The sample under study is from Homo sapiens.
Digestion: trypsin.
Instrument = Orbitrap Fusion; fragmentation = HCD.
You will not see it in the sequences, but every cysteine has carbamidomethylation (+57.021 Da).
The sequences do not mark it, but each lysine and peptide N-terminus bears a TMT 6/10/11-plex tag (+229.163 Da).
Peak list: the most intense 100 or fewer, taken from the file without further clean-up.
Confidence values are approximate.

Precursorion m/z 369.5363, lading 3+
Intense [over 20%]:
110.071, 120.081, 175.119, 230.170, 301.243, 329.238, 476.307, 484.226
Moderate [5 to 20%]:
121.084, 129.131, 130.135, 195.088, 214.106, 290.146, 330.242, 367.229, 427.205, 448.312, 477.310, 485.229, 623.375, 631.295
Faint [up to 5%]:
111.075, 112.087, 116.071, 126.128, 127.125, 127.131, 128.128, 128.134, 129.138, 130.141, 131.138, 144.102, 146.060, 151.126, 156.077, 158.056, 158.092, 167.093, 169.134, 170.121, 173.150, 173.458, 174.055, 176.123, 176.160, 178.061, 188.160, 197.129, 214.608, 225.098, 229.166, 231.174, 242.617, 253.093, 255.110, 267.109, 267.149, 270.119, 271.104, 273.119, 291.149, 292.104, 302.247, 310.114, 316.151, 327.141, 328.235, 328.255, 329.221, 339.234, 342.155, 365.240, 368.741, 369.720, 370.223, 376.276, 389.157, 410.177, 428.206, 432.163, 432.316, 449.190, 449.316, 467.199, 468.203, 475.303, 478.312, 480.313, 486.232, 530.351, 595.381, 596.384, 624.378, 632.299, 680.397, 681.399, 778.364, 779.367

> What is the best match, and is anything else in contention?
VFFGHDR
Confidence: 99%
Alternative assignments: n/a

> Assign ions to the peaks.
175.119 y1, 290.146 y2, 427.205 y3, 214.106 y3++, 484.226 y4, 242.617 y4++, 631.295 y5, 316.151 y5++, 778.364 y6, 329.238 b1, 476.307 b2, 623.375 b3, 680.397 b4, 158.092 y1-NH3, 273.119 y2-NH3, 410.177 y3-NH3, 467.199 y4-NH3, 301.243 a1, 448.312 a2, 595.381 a3, 167.093 internal GH-CO, 195.088 internal GH, 225.098 internal HD-CO, 253.093 internal HD, 310.114 internal GHD, 342.155 internal FGH, 110.071 immonium H, 112.087 immonium R-NH3, 120.081 immonium F, 230.170 whole tag, 126.128 reporter, 127.125 reporter, 127.131 reporter, 128.128 reporter, 128.134 reporter, 129.131 reporter, 129.138 reporter, 130.135 reporter, 130.141 reporter, 131.138 reporter, 111.075 immonium H 13C, 121.084 immonium F 13C, 176.123 y1 13C, 214.608 y3++ 13C, 231.174 whole tag 13C, 291.149 y2 13C, 302.247 a1 13C, 330.242 b1 13C, 428.206 y3 13C, 449.316 a2 13C, 468.203 y4-NH3 13C, 477.310 b2 13C, 478.312 b2 13C2, 485.229 y4 13C, 486.232 y4 13C2, 596.384 a3 13C, 624.378 b3 13C, 632.299 y5 13C, 681.399 b4 13C, 779.367 y6 13C